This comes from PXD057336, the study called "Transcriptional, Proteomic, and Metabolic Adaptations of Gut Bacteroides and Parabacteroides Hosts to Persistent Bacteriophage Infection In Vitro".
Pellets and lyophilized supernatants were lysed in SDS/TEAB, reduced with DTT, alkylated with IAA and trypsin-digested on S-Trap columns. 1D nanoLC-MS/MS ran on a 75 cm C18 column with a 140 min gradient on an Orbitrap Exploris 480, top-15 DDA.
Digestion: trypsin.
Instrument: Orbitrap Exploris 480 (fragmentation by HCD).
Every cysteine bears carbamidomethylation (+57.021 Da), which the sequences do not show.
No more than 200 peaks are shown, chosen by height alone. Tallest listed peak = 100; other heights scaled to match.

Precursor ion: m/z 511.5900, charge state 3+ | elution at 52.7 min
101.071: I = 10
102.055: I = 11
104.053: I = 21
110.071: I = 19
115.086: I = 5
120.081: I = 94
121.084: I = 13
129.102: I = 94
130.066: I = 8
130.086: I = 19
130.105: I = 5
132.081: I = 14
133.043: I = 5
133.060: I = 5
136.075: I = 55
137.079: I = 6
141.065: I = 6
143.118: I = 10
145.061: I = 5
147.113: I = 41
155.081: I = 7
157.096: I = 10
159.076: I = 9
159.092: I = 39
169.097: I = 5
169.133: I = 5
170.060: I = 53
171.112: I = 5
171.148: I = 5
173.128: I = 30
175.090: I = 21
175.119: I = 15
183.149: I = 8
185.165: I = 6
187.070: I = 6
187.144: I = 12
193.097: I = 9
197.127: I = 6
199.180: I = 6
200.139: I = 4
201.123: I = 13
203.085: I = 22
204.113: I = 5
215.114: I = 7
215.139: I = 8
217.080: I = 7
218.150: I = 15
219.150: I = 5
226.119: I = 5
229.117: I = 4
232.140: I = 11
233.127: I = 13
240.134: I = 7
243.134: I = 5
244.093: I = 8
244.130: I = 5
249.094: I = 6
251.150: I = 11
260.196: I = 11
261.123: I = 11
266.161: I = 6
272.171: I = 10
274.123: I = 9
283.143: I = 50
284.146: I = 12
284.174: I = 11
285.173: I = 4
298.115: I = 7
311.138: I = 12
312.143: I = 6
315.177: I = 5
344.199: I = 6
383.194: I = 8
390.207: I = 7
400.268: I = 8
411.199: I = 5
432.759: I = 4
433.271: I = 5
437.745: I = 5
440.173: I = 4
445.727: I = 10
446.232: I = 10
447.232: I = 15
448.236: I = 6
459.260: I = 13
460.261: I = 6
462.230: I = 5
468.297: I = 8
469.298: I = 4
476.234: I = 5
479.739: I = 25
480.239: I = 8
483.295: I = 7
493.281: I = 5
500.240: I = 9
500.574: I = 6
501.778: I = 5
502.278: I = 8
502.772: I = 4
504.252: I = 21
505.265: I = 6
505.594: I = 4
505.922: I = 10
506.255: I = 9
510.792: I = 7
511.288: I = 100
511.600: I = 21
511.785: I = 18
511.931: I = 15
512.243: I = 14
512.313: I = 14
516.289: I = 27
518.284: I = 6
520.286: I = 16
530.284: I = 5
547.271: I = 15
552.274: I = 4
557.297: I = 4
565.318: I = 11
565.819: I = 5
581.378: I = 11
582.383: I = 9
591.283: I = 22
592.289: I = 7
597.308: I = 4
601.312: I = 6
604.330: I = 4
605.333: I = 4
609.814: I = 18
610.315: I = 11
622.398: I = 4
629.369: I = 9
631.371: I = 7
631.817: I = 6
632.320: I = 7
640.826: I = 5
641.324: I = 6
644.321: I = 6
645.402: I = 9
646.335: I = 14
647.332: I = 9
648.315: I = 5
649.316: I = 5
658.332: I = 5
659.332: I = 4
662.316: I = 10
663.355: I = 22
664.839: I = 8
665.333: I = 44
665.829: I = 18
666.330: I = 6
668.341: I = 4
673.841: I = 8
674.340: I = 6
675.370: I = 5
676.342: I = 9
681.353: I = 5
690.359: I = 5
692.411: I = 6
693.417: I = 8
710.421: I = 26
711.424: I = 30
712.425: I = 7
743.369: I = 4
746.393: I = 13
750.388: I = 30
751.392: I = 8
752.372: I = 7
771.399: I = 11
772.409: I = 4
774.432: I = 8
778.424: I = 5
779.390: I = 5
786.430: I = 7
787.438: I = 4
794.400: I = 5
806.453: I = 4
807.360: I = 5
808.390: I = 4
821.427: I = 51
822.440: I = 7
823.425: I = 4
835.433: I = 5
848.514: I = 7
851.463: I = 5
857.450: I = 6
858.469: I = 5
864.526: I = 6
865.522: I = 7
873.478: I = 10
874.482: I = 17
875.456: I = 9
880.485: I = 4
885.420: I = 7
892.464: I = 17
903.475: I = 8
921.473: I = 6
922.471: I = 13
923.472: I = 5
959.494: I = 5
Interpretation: WQSEVEKVAEEAK
ID confidence: firm, 99%
Mods: none
Chemical formula: C67H105N17O24
Theoretical neutral mass: 1531.7518 Da
Precursor error: -2.4 ppm
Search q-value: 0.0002
Order not shown by the fragments: S3-E4
Fragment annotation: immonium Q at 101.071, immonium E at 102.055, y1-H2O at 129.102, y1-NH3 at 130.086, y1-H2O 13C at 130.105, y1 at 147.113, immonium W at 159.092, y2-H2O at 200.139, y2-NH3 at 201.123, y2 at 218.150, b2-NH3 at 298.115, y4 at 476.234, y9^2 at 501.778, y5 at 547.271, y10-H2O^2 at 557.297, y11^2 at 609.814, y11^2 13C at 610.315, y6 at 646.335, y6 13C at 647.332, y12-H2O^2 at 664.839, y12-NH3^2 at 665.333, y12-NH3^2 13C at 665.829, y12-NH3^2 13C2 at 666.330, y12^2 at 673.841, y12^2 13C at 674.340, y7 at 774.432, y8 at 903.475
Probably mixed in: MAASFGGGIGR/2 at m/z 512.26, with y1 at 175.119, b2 at 203.085, y2 at 232.140, b3 at 274.123, y6 at 516.289, y7 at 663.355, y8 at 750.388, y9 at 821.427, y10 at 892.464